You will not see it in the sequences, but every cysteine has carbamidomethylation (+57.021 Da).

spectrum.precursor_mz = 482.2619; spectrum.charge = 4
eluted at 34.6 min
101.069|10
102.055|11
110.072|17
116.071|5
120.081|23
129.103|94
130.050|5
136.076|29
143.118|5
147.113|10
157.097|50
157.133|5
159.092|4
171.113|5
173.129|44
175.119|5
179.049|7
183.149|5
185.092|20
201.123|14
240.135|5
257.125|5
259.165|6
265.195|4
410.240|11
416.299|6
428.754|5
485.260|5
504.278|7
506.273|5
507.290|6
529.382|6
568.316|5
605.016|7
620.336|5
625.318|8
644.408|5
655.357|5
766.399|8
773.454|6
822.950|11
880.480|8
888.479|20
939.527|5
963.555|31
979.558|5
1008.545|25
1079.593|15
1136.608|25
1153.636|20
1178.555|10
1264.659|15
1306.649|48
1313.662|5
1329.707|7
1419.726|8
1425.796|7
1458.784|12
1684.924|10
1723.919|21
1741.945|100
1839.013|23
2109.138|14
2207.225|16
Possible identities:
- SPPSVKQNSLDEDLIRK: 99%
Elemental formula: C82H140N24O29; Mass error: -1.7 ppm; Bonds covered: 10 of 16; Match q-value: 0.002; Source protein: Ubiquitin-like modifier-activating enzyme 1 (Uba1, Q02053); Precursor neutral mass: 1925.018 Da; Order not shown by the fragments: S4-V5, K6-L10, I15-R16
Assignments:
147.113	y1
416.299	y3
529.382	y4
265.195	y4++
644.408	y5
773.454	y6
888.479	y7
1458.784	y12
822.950	y14++
1741.945	y15
1839.013	y16
185.092	b2
129.103	y1-H2O
1313.662	y11-NH3
157.097	a2
101.069	Imm-Q
102.055	Imm-E

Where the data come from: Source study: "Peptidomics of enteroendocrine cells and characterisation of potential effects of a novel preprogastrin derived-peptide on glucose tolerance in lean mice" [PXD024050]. Organism(s): Mus musculus. No protease was used to prepare these peptides. Instrument = Q Exactive.